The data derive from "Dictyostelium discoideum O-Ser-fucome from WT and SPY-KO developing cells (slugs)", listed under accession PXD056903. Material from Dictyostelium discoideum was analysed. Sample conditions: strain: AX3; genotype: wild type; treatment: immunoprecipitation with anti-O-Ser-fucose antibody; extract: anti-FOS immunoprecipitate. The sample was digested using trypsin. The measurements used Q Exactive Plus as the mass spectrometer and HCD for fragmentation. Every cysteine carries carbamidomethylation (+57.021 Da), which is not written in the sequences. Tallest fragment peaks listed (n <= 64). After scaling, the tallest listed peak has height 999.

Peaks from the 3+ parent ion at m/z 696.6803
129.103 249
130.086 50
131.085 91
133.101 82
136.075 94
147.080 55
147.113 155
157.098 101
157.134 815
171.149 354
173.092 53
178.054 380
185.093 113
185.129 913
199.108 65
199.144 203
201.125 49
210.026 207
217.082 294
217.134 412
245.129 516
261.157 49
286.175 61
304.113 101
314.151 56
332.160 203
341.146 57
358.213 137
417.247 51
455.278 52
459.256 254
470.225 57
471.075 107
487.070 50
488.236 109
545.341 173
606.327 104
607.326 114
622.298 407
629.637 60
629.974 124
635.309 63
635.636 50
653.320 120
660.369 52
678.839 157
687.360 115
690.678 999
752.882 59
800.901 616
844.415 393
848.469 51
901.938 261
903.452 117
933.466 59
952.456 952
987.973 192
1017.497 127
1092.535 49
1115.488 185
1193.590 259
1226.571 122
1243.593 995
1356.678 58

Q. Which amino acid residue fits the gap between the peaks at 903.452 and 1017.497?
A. gap=114.045; residue=asparagine (N); residue mass=114.043

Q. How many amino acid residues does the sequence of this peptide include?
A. 18 residues long.

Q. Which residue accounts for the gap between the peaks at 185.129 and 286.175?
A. The gap amounts to 101.046; the matching residue is threonine (T) at residue mass 101.048.

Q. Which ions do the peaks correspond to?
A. 690.678 prec-H2O(3+); 1243.593 y10; 952.456 y16(2+); 185.129 b2; 157.134 a2; 800.901 y13(2+); 245.129 int PF; 217.134 int PF-CO; 622.298 y10(2+); 844.415 y14(2+); 217.082 int TD; 901.938 y15(2+); 129.103 y1-H2O; 332.160 int SPF; 987.973 y17(2+); 545.341 y4; 678.839 y11(2+); 147.113 y1; 358.213 int PFL; 1017.497 y8; 1226.571 y10-NH3; 903.452 y7; 185.093 int SP; 488.236 b5; 304.113 int TDS; 157.098 int SP-CO; 635.309 y16(3+); 286.175 b3; 1356.678 y11; 470.225 b5-H2O; 341.146 int PEN; 314.151 int SPF-H2O; 173.092 int AT; 660.369 y5; 130.086 y1-NH3

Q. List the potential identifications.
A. LATDSPFLPENNEDRLEK - firm